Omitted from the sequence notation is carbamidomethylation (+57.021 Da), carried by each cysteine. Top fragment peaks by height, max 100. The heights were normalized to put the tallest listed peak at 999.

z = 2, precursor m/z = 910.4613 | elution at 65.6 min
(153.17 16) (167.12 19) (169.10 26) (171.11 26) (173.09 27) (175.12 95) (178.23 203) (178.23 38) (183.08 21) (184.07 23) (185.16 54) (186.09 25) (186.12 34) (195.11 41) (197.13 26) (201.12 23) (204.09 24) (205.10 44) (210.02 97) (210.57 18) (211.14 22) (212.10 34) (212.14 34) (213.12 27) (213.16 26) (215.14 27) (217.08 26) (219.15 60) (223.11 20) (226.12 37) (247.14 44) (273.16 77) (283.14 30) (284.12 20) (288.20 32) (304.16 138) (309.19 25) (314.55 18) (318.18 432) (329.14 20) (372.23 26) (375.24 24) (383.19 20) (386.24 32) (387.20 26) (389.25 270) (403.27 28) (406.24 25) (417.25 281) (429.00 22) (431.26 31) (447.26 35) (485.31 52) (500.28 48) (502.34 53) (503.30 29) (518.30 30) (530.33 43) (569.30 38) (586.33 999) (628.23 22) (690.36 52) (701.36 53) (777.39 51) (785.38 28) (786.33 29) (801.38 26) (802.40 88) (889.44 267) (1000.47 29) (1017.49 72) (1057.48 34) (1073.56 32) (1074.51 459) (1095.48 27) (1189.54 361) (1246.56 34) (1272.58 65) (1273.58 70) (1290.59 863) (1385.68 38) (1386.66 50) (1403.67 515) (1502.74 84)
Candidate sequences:
1) IGFVITDGQSTDPNSLR (confidence 0.99)
Precursor mass error: -1.7 ppm
Intensity explained: 78%
Cleavages seen: 14 of 16
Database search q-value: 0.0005
Measured neutral mass: 1818.908 Da
Ions assigned:
| m/z | ion |
|---|---|
| 175.12 | y(1) |
| 288.20 | y(2) |
| 375.24 | y(3) |
| 586.33 | y(5) |
| 701.36 | y(6) |
| 802.40 | y(7) |
| 889.44 | y(8) |
| 1017.49 | y(9) |
| 1074.51 | y(10) |
| 1189.54 | y(11) |
| 1290.59 | y(12) |
| 1403.67 | y(13) |
| 1502.74 | y(14) |
| 171.11 | b(2) |
| 318.18 | b(3) |
| 417.25 | b(4) |
| 530.33 | b(5) |
| 569.30 | y(5)-NH3 |
| 785.38 | y(7)-NH3 |
| 1000.47 | y(9)-NH3 |
| 1057.48 | y(10)-NH3 |
| 1272.58 | y(12)-H2O |
| 1386.66 | y(13)-NH3 |
| 389.25 | a(4) |
| 502.34 | a(5) |
| 185.16 | internal-VI-CO |
| 186.09 | internal-GQ |
| 197.13 | internal-IT-H2O |
| 201.12 | internal-SL |
| 205.10 | internal-GF |
| 212.10 | internal-PN |
| 213.16 | internal-VI |
| 215.14 | internal-IT |
| 217.08 | internal-TD |
| 219.15 | internal-FV-CO |
| 247.14 | internal-FV |
| 304.16 | internal-GFV |
| 1273.58 | y(12)-H2O iso1 |

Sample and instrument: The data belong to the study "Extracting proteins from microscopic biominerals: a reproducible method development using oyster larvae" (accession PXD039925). Species sampled: Magallana hongkongensis. Sample details: material: larval shell; time: larva. Peptides were generated by digestion with trypsin. Spectra from Orbitrap Fusion Lumos, fragmentation method HCD.